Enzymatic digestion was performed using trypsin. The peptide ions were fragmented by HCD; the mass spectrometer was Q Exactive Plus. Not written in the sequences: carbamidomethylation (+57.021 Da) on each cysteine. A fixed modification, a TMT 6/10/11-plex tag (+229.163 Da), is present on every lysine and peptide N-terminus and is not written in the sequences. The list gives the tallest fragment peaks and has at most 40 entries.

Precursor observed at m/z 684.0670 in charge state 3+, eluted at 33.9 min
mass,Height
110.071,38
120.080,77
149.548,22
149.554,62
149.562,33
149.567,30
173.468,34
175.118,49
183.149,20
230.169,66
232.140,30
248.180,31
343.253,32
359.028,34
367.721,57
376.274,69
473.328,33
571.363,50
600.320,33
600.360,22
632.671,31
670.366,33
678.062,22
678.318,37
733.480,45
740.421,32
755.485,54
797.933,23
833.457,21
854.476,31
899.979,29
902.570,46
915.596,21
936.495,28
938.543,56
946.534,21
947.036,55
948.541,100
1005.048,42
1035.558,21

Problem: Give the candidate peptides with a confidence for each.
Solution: LIDLAFLVSDSKDR (prob. 0.99)

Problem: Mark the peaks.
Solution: {"175.118": "y(1)+", "367.721": "y(4)++", "936.495": "y(6)+", "1035.558": "y(7)+", "740.421": "y(11)++", "797.933": "y(12)++", "854.476": "y(13)++", "343.253": "b(1)+", "571.363": "b(3)+", "755.485": "b(5)+", "938.543": "b(13)++", "678.062": "precursor-H2O+++", "120.080": "immonium F", "230.169": "intact tag"}

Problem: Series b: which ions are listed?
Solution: b1, b3, b5 and b13.

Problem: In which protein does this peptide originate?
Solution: Mannan polymerase II complex ANP1 subunit-like protein (CTHT_0033960, G0S628, Chaetomium thermophilum), residues 275 to 288.